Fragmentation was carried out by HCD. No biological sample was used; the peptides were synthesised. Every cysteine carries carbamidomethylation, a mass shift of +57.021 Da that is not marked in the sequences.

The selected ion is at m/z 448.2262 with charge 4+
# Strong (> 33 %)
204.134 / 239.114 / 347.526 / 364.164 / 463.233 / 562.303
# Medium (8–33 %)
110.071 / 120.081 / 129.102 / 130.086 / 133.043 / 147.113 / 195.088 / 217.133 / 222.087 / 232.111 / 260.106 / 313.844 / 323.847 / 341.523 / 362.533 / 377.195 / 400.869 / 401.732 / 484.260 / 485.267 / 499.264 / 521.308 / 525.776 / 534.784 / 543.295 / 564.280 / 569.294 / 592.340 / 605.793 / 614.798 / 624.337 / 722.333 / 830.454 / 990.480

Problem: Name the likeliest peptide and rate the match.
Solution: {"THTREKPFACVVCGK": "99%"}

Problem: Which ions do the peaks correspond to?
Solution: 364.164 y3, 463.233 y4, 562.303 y5, 239.114 b2, 204.134 y2, 129.102 y1-18, 614.798 b10(2+), 133.043 immonium C(cam), 534.784 b9(2+), 722.333 y6, 232.111 internal CV-28, 260.106 internal CV, 147.113 y1, 605.793 b10-18(2+), 120.081 immonium F, 499.264 b8(2+), 110.071 immonium H, 130.086 y1-17, 525.776 b9-18(2+)

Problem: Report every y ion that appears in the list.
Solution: y1, y2, y3, y4, y5 and y6.

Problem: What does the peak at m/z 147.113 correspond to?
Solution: The peak at m/z 147.113 comes from y1, that is, the last residue (K), charge 1+.

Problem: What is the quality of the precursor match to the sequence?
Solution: Error -0.4 ppm vs. calculated m/z 448.2264.